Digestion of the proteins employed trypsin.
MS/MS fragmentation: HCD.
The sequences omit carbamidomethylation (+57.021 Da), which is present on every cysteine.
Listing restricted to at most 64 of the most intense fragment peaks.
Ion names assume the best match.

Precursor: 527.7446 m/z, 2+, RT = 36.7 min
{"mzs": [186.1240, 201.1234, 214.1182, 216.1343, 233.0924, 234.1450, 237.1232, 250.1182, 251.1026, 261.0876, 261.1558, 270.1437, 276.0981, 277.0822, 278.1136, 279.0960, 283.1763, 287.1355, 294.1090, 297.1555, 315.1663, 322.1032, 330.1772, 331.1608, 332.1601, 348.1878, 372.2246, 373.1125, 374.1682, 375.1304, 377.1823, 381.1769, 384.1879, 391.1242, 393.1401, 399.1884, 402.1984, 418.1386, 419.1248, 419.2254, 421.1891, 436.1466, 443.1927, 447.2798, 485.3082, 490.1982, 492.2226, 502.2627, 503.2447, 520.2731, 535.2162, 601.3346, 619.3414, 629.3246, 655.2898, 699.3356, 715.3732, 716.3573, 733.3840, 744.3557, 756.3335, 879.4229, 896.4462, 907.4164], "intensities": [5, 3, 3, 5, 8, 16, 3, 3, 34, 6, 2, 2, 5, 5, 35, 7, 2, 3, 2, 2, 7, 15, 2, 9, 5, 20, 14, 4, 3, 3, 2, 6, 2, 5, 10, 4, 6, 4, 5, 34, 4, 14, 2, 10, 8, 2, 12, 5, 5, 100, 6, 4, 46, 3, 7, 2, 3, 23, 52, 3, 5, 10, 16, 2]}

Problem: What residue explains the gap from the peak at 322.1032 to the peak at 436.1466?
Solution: The residue mass of asparagine (N) is 114.0429, which matches the gap of 114.0434.

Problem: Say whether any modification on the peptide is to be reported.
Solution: Yes, carbamylation on the N-terminus.

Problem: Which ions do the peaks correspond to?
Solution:
234.15 y2 +SK
348.19 y3 +N
419.23 y4 +A
520.27 y5 +T
619.34 y6 +V
733.38 y7 +N
896.45 y8 +Y
322.10 b2 +[+43.0058]-DY
436.15 b3 +N
535.22 b4 +V
216.13 y2-H2O
330.18 y3-H2O
331.16 y3-NH3
402.20 y4-NH3
502.26 y5-H2O
503.24 y5-NH3
601.33 y6-H2O
715.37 y7-H2O
716.36 y7-NH3
879.42 y8-NH3
418.14 b3-H2O
419.12 b3-NH3
294.11 a2
186.12 internal-NV-CO
201.12 internal-VT
214.12 internal-NV
250.12 internal-YN-CO
278.11 internal-YN
287.14 internal-TAN
297.16 internal-NVT-H2O
315.17 internal-NVT
374.17 internal-TANS
377.18 internal-YNV

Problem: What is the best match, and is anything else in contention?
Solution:
1. [+43.0058]-DYNVTANSK [very high, 99%]